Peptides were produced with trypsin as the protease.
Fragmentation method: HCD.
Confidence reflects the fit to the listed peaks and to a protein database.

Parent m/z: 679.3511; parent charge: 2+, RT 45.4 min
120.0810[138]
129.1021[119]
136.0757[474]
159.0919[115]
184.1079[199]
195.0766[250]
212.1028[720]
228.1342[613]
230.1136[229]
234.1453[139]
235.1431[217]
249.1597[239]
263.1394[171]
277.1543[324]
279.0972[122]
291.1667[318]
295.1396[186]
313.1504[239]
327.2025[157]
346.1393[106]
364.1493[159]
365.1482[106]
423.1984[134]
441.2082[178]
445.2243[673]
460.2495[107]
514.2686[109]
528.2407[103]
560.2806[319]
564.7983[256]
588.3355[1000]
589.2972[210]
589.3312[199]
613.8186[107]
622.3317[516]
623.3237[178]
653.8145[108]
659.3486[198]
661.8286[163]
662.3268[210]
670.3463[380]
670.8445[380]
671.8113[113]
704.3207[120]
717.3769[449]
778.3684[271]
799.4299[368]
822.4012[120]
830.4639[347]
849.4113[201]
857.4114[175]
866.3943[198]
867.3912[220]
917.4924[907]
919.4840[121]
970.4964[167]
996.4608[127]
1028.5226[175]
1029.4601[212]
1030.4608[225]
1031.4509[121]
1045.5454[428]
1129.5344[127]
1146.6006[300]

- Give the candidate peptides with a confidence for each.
  NPTQSLEPSIGSK
Probability: 99%

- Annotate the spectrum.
  234.15 → y2 +SK
291.17 → y3 +G
588.34 → y6 +PSI
717.38 → y7 +E
830.46 → y8 +L
917.49 → y9 +S
1045.55 → y10 +Q
1146.60 → y11 +T
622.33 → y12^2+ +P
212.10 → b2 +NP
313.15 → b3 +T
441.21 → b4 +Q
528.24 → b5 +S
129.10 → y1-H2O
1028.52 → y10-NH3
514.27 → y10-H2O^2+
564.80 → y11-H2O^2+
613.82 → y12-NH3^2+
195.08 → b2-NH3
295.14 → b3-H2O
423.20 → b4-H2O
849.41 → b8-H2O
184.11 → a2
670.35 → parent-H2O^2+
670.84 → parent-NH3^2+
230.11 → internal-TQ

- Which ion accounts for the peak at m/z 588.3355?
  That's y6 at m/z 588.3355, in other words the last 6 residues (PSIGSK), charge 1+.

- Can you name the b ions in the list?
  b2, b3, b4 and b5.